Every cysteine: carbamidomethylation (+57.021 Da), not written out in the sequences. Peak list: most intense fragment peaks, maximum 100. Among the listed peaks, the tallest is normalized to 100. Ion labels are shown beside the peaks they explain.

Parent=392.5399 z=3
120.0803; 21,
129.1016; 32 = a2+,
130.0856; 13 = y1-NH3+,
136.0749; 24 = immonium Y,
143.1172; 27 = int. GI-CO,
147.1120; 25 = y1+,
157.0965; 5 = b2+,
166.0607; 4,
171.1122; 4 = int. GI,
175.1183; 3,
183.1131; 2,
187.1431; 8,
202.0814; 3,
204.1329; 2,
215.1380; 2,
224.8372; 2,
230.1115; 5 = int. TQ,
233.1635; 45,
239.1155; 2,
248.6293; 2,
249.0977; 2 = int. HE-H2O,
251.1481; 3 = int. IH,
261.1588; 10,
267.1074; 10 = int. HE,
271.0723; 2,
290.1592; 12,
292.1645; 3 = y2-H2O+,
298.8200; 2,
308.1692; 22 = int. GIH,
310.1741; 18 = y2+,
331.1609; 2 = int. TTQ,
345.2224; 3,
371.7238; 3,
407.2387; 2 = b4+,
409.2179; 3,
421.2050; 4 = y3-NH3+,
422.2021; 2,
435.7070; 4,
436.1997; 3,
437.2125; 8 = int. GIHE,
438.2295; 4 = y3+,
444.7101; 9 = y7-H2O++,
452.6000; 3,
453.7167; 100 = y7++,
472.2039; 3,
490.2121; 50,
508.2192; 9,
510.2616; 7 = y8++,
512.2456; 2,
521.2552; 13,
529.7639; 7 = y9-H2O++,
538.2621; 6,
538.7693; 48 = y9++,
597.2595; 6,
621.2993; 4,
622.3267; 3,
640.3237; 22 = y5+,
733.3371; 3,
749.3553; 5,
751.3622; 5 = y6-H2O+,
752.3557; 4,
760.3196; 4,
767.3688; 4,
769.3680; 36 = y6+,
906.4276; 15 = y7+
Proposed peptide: VGIHETTQYK [99%]
PTMs: none
Formula: C52H82N14O17
Mass error: -0.3 ppm
Matched intensity: 64%
Cleavages seen: 8 of 9
Protein: 5'-AMP-activated protein kinase catalytic subunit alpha-2 (aak-2, Q95ZQ4)
Position in protein: 103-112

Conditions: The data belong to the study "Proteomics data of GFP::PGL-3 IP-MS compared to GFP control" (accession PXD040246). Organism(s): Caenorhabditis elegans. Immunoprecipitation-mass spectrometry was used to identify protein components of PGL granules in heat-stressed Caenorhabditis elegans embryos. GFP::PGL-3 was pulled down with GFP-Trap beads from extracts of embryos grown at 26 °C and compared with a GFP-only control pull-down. Recorded for this sample: material: embryos; treatment: heat stress (26 °C); extract: GFP-Trap immunoprecipitation. The peptides result from digestion with trypsin. Instrument and fragmentation method: Orbitrap Exploris 480, HCD.